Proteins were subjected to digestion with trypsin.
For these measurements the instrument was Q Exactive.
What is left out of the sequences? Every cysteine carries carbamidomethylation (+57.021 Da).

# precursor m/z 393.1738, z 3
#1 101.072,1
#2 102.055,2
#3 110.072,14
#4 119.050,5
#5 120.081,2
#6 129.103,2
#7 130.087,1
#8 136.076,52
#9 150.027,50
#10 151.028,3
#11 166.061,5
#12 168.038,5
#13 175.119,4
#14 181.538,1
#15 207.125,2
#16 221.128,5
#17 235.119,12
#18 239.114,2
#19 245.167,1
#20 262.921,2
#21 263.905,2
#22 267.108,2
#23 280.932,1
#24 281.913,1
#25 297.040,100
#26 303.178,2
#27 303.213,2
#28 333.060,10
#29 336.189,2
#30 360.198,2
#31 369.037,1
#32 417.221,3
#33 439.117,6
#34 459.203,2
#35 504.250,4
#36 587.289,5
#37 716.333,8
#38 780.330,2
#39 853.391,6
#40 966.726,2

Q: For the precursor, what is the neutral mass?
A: A neutral mass of 1176.500 Da follows from (m/z − 1.00728) × 3.

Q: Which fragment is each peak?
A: y1 +R (175.119), y2 +Q (303.178), y3 +G (360.198), y4 +G (417.221), y5 +S (504.250), y7 +EM[+15.9949] (780.330), y8++ +H (459.203), y6-CH4SO (587.289), y7-CH4SO (716.333), y8-CH4SO (853.391), imm Q (101.072), imm E (102.055), imm H (110.072), imm Y (136.076)

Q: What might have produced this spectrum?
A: {"YPHEM[+15.9949]SGGQR": "99%"}

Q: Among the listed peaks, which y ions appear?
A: y1, y2, y3, y4, y5, y7 and y8.